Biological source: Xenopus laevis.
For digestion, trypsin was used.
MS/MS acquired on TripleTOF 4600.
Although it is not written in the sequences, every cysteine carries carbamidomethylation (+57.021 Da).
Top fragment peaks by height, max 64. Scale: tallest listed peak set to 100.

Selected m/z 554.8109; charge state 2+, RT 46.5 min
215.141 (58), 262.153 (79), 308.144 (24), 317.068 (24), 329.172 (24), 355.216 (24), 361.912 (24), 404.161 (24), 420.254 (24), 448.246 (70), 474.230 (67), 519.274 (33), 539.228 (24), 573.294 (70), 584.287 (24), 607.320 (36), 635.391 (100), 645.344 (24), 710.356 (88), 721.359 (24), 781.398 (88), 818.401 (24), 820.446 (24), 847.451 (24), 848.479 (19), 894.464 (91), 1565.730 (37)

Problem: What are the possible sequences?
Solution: TLIAHVPDSR - 0.99

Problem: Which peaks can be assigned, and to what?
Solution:
b2: 215.14
y2: 262.15
y4: 474.23
y5: 573.29
b6: 635.39
y6: 710.36
y7: 781.40
b8: 847.45
y8: 894.46